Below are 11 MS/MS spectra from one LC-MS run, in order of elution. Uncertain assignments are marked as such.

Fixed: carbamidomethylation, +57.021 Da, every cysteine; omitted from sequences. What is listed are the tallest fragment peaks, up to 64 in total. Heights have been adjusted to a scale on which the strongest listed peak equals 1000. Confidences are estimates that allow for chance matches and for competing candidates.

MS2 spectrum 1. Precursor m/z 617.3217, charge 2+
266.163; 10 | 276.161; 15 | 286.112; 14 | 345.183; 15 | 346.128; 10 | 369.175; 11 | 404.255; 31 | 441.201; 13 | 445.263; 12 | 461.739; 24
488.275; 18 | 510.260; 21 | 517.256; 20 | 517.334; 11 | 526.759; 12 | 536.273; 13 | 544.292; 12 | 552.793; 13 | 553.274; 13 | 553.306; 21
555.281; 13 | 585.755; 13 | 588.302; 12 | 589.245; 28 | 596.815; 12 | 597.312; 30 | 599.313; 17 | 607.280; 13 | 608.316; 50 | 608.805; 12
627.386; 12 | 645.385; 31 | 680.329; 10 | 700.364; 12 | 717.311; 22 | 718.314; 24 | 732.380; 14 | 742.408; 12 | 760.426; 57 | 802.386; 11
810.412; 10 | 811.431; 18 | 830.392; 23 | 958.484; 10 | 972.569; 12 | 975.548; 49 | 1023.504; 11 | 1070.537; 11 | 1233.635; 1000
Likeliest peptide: [Acetyl]-SESKDQLKEK, confident, 99%
Theoretical neutral mass: 1232.6248 Da; Explained intensity: 75%; Observed mass: 1232.629 Da
Annotation:
mz,ion
346.128,b3
404.255,y3
488.275,y8²⁺
517.334,y4
544.292,y9-NH3²⁺
552.793,y9²⁺
589.245,b5
608.316,p-H2O²⁺
608.805,p-NH3²⁺
627.386,y5-H2O
645.385,y5
717.311,b6
742.408,y6-H2O
760.426,y6
830.392,b7
958.484,b8
975.548,y8
1233.635,p

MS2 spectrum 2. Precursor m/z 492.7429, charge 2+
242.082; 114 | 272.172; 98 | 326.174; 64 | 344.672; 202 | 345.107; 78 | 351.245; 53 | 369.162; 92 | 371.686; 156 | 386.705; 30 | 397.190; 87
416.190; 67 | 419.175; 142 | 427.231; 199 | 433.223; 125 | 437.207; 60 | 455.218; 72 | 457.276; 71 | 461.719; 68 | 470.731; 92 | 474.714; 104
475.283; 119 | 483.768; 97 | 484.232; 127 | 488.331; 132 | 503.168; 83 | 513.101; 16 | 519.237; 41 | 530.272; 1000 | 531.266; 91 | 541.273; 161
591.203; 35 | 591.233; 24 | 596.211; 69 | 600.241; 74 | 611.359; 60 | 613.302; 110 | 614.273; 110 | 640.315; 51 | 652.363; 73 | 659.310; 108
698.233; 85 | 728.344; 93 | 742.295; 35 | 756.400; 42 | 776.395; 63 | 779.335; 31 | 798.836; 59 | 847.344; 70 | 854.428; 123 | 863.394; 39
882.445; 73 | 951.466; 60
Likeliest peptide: [Gln->pyro-Glu]-QLTEPSGNR, fairly confident, 90%
Theoretical neutral mass: 983.4672 Da; Explained intensity: 33%; From protein: F-ATPase gamma subunit (CHLRE_15g635850v5, A0A2K3CWG2); Observed mass: 983.471 Da
Annotation:
mz,ion
326.174,b3
371.686,y7-H2O²⁺
416.190,y4-NH3
433.223,y4
437.207,b4-H2O
455.218,b4
484.232,p-NH3²⁺
530.272,y5
659.310,y6

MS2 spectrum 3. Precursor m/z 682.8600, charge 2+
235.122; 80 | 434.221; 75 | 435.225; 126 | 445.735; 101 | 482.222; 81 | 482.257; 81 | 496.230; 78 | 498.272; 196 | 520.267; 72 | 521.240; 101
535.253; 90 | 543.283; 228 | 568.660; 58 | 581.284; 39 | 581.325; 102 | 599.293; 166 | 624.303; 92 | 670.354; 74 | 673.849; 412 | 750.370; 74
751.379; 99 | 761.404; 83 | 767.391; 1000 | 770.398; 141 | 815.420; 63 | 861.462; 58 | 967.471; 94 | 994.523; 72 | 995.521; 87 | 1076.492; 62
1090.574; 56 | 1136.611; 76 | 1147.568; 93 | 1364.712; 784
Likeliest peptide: EVAANLPHVMQR, fairly confident, 90%
Theoretical neutral mass: 1363.7031 Da; Explained intensity: 54%; From protein: NADH:ubiquinone oxidoreductase 20,9 kD-like subunit (CHLRE_06g267200v5, Q6UP28); Observed mass: 1363.705 Da
Annotation:
mz,ion
434.221,y3
581.284,b6-NH3
670.354,y5
673.849,p-H2O²⁺
750.370,y6-NH3
767.391,y6
815.420,b8-NH3
994.523,y8
995.521,y8 M+1
1136.611,y10
1364.712,p

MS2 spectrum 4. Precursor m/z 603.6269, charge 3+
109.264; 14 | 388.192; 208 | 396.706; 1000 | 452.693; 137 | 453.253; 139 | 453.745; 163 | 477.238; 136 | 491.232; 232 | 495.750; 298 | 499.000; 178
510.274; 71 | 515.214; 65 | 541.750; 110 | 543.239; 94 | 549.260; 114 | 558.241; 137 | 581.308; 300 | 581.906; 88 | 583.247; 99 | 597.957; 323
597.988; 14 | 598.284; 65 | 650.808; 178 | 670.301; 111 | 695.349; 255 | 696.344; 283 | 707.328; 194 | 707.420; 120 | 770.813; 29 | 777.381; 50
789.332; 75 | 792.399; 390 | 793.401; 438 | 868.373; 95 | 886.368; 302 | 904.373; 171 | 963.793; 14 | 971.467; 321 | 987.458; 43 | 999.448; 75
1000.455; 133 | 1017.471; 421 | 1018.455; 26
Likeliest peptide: SEQTHSFSLPNAYTAR, fairly confident, 90%
Theoretical neutral mass: 1807.8489 Da; Explained intensity: 52%; From protein: Uncharacterized protein (CHLRE_03g200700v5, A0A2K3DZF0); Observed mass: 1807.859 Da
Annotation:
mz,ion
388.192,y7-NH3²⁺
396.706,y7²⁺
452.693,b8²⁺
453.253,y8²⁺
510.274,y4
581.308,y5
583.247,b5
597.957,p-NH3³⁺
695.349,y6
792.399,y7
886.368,b8-H2O
904.373,b8
999.448,b9-H2O
1000.455,b9-NH3
1017.471,b9

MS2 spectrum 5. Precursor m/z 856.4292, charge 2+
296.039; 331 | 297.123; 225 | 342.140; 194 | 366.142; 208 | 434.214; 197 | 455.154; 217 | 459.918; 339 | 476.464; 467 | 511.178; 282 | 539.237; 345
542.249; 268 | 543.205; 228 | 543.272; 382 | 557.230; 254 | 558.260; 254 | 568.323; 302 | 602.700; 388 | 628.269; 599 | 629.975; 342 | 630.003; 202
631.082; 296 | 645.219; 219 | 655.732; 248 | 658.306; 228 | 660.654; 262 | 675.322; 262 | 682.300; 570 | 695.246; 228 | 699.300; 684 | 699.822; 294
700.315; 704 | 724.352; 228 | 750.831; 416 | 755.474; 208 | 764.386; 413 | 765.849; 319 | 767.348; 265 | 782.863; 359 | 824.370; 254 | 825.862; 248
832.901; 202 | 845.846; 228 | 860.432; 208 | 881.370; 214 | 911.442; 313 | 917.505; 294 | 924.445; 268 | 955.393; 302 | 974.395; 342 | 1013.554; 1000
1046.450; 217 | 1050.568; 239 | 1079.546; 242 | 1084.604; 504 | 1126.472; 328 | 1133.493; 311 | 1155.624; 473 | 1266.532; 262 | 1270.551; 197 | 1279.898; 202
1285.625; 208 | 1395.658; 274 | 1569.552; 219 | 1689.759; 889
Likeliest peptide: GQQQDAAPSGAGVAWLR, tentative, 60%; else none of these, tentative, 40%
Observed mass: 1710.844 Da
Annotation:
mz,ion
297.123,b3-NH3
557.230,b5
628.269,b6
699.300,b7
1013.554,y10
1155.624,y12

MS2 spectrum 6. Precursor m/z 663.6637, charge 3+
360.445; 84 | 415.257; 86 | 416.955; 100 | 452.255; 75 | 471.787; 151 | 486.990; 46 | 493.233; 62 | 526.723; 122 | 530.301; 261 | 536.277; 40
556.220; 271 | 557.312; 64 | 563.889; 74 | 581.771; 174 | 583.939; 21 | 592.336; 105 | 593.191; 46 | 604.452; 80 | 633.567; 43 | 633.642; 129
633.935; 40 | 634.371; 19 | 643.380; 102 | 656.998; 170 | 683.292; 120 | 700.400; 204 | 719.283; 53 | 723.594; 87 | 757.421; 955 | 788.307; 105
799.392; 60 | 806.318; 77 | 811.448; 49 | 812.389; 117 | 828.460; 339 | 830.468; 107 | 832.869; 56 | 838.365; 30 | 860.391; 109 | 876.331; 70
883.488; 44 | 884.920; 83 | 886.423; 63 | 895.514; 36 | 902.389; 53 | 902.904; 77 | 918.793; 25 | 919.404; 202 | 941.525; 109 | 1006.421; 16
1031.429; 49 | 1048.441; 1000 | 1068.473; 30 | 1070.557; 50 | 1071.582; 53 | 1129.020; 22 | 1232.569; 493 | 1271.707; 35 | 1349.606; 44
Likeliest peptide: HAMDTYSLEIAGGLGPTAGK, confident, 99%
Theoretical neutral mass: 1987.9673 Da; Explained intensity: 57%; From protein: alanine--glyoxylate transaminase (CHLRE_06g294650v5, A8JFJ2); Observed mass: 1987.969 Da
Annotation:
mz,ion
493.233,int. YSLE
530.301,y6
556.220,b5
592.336,y13²⁺
643.380,y7
700.400,y8
719.283,b6
757.421,y9
788.307,b7-H2O
806.318,b7
828.460,y10
919.404,b8
1048.441,b9
1232.569,b11

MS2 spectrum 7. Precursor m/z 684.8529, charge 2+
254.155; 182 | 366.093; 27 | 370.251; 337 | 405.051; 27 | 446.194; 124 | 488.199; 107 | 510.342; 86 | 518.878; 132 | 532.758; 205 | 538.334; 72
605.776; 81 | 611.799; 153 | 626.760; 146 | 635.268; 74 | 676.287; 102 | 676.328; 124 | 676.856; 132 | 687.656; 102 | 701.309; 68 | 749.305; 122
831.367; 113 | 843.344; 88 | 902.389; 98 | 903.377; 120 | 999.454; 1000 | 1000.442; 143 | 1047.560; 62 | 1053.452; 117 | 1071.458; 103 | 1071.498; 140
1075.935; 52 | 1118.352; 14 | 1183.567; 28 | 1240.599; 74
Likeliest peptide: KGIAPAFMCAFR, fairly confident, 90%
Theoretical neutral mass: 1367.6842 Da; Explained intensity: 45%; Observed mass: 1367.691 Da
Annotation:
mz,ion
370.251,b4
510.342,a6
538.334,b6
676.328,p-NH3²⁺
831.367,y6
902.389,y7
999.454,y8
1053.452,y9-NH3
1183.567,y10
1240.599,y11

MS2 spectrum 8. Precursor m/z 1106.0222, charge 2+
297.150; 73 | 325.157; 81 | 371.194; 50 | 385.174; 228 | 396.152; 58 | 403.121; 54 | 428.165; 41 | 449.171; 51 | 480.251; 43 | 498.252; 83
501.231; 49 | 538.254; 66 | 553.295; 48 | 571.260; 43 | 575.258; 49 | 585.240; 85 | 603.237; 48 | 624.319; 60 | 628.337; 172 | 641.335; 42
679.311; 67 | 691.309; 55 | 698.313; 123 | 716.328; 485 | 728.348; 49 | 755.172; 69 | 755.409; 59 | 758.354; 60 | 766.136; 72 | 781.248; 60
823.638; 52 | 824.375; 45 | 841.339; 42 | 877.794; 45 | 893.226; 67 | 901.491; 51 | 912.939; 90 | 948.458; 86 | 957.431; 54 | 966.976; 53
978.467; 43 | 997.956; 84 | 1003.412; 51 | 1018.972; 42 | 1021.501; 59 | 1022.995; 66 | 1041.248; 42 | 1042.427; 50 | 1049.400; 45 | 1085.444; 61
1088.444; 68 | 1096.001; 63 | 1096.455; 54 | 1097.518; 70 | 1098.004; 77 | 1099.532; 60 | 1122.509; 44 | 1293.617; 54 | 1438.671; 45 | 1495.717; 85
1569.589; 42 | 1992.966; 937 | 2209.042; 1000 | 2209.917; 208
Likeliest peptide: MSPGTELPNDLVAQYYEQR, fairly confident, 90%
Theoretical neutral mass: 2210.0314 Da; Explained intensity: 36%; From protein: NADH:flavin oxidoreductase/NADH oxidase N-terminal domain-containing protein (CHLRE_17g727300v5, A8J6R7); Observed mass: 2210.030 Da
Annotation:
mz,ion
385.174,int. PGTE
498.252,int. PGTEL
585.240,b6-H2O
603.237,b6
698.313,b7-H2O
716.328,b7
758.354,y5
948.458,y16²⁺
957.431,y7
1097.518,p-NH3²⁺
1495.717,y12
1992.966,y17

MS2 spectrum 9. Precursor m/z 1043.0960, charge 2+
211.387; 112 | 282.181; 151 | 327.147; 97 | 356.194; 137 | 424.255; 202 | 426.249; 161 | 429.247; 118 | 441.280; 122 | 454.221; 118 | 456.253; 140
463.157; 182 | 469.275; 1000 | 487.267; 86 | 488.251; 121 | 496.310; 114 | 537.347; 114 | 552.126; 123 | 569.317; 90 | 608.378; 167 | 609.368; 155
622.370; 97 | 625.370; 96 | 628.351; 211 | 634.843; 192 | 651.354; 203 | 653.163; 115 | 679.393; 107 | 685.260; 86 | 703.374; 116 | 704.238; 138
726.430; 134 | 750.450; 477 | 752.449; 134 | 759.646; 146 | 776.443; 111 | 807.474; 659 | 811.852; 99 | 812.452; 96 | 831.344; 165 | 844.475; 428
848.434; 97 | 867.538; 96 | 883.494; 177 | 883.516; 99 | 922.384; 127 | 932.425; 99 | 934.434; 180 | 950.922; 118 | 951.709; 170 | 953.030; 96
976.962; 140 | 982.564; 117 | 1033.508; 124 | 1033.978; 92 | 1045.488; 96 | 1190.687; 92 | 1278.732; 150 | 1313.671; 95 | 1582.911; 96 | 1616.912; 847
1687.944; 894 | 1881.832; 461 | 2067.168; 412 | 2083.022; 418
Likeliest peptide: LAAAAAPALGPAQVAALAAGPQGK, fairly confident, 90%
Theoretical neutral mass: 2084.1742 Da; Explained intensity: 44%; From protein: Acyl-coenzyme A oxidase (CHLRE_11g467350v5, A0A2K3D821); Observed mass: 2084.177 Da
Annotation:
mz,ion
282.181,int. PAL
429.247,y4
441.280,a6
469.275,b6
628.351,y7
750.450,b9
807.474,b10
812.452,y9
844.475,y19²⁺
883.494,y10
982.564,y11
1278.732,y14
1582.911,b19-NH3
1616.912,y18
1687.944,y19

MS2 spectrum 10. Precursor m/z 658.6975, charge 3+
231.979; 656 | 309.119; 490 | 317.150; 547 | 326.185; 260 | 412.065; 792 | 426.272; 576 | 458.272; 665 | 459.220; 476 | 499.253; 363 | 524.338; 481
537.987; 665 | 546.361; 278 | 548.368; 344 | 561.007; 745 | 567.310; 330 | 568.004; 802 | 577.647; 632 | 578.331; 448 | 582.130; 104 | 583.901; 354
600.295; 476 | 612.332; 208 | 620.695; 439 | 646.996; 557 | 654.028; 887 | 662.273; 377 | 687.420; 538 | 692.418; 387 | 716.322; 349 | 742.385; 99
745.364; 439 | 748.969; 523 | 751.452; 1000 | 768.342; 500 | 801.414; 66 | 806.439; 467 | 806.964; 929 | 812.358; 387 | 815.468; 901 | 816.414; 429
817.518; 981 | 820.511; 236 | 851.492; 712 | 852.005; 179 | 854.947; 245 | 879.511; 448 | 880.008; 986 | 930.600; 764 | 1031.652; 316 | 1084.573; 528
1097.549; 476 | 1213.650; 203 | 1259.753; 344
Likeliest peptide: DTGAQELLDTLALSSAIKK, fairly confident, 90%
Theoretical neutral mass: 1973.0681 Da; Explained intensity: 23%; From protein: Uncharacterized protein (CHLRE_16g695050v5, A0A2K3CS97); Observed mass: 1973.071 Da
Annotation:
mz,ion
546.361,y5
751.452,y14²⁺
806.964,y15-NH3²⁺
815.468,y15²⁺
817.518,y8
879.511,y17²⁺
930.600,y9
1031.652,y10
1259.753,y12

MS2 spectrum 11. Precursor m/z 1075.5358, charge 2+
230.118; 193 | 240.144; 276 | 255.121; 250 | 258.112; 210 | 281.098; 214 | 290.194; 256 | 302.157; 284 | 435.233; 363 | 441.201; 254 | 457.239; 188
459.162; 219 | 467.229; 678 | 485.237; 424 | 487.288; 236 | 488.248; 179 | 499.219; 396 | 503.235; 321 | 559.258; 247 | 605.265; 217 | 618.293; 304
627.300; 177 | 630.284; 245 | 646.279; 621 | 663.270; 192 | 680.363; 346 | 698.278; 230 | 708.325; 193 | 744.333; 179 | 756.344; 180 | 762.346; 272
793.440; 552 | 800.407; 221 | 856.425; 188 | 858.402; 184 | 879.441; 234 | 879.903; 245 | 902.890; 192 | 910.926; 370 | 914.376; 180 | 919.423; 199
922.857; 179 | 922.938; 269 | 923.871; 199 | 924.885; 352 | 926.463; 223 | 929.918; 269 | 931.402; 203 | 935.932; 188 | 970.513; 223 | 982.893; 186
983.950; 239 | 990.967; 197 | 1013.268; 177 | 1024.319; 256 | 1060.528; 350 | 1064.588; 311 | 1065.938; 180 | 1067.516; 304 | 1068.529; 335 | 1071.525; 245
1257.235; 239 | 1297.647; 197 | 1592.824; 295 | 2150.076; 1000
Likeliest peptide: GLMQESPLNVCQILDYAAK, fairly confident, 90%
Theoretical neutral mass: 2149.0548 Da; Explained intensity: 20%; From protein: Uncharacterized protein (CHLRE_03g211745v5, A0A2K3DZZ3); Observed mass: 2149.057 Da
Annotation:
mz,ion
302.157,b3
559.258,b5
618.293,a6
646.279,b6
680.363,y6
793.440,y7
856.425,b8
2150.076,p

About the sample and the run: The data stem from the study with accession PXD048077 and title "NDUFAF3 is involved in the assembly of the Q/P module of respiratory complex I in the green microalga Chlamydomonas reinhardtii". The sample comes from Chlamydomonas reinhardtii. The study asks how mitochondrial complex I, including the ferredoxin bridge and carbonic anhydrase domain, is assembled in Chlamydomonas reinhardtii, focusing on the assembly factor NDUFAF3. Mitochondria from a strain with C-terminally 3xFLAG-tagged NDUFAF3 were used for anti-FLAG immunoprecipitations, compared with wild-type mitochondria. Protein G immunoprecipitations with or without TYKY antibodies were also run, and interacting proteins were identified by mass spectrometry. Conditions of this sample: material: purified mitochondria; extract: immunoprecipitation eluate. Cleavage enzyme: trypsin. The mass spectrometer used for acquisition was Q Exactive.